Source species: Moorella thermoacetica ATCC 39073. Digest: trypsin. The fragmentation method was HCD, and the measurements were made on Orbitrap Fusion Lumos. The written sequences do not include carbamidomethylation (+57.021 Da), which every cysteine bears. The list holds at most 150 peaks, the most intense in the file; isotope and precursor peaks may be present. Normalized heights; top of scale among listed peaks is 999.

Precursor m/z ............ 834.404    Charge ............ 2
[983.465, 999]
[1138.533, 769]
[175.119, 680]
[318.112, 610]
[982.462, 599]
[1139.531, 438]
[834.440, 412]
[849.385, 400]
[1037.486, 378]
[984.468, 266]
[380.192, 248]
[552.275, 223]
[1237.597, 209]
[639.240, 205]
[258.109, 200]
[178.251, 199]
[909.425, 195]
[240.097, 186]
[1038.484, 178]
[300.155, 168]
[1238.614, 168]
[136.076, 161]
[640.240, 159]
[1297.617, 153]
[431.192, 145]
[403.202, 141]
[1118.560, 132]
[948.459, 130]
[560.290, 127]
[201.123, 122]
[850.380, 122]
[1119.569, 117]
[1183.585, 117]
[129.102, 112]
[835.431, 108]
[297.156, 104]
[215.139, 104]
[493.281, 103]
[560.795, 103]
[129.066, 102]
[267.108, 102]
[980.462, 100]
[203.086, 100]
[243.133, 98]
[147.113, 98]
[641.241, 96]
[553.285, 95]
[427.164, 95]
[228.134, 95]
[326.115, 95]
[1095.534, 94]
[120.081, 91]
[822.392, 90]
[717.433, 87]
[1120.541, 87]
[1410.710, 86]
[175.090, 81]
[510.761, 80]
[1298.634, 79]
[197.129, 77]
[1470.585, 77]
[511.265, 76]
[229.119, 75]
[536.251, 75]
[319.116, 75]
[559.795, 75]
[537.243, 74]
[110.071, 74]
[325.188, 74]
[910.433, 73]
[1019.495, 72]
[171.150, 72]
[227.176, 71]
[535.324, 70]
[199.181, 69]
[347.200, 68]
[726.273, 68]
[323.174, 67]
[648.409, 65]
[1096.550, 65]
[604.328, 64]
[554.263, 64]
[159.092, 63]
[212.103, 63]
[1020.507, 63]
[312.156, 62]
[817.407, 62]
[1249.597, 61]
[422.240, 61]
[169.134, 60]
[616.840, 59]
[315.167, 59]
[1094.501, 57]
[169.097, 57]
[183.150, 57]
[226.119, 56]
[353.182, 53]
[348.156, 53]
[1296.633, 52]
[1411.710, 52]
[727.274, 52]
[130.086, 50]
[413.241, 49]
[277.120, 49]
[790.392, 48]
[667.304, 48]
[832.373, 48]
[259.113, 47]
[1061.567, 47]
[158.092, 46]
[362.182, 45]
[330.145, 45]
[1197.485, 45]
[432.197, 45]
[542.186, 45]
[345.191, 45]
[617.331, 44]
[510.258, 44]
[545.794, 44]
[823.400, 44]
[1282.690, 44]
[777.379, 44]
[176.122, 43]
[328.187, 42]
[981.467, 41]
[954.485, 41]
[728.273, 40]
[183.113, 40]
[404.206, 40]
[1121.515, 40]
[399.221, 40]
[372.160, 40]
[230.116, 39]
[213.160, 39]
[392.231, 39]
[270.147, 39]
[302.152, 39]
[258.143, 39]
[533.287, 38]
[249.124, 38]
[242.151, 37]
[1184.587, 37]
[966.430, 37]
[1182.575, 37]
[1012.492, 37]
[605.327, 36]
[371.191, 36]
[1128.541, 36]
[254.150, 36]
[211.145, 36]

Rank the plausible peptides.
MADLVTGASSMAWTAR
How sure: 0.90
Runners-up: none

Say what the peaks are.
175.119 y1, 347.200 y3, 533.287 y4, 822.392 y7, 909.425 y8, 980.462 y9, 1037.486 y10, 1138.533 y11, 1237.597 y12, 203.086 b2, 318.112 b3, 431.192 b4, 158.092 y1-17, 1121.515 y11-17, 175.090 a2, 403.202 a4, 212.103 int TGA-18, 230.116 int TGA, 258.143 int VTG, 300.155 int ADL, 328.187 int DLV, 399.221 int ADLV, 159.092 immonium W, 176.122 y1 isotope, 319.116 b3 isotope, 404.206 a4 isotope, 432.197 b4 isotope, 823.400 y7 isotope, 910.433 y8 isotope, 981.467 y9 isotope, 1038.484 y10 isotope, 1139.531 y11 isotope
Apparently also in the isolation window: EQINSIPAFDYVDR, charge 2, m/z 833.91; its peaks: 258.109 b2, 371.191 b3, 552.275 y4, 667.304 y5, 982.462 y8, 1182.575 y10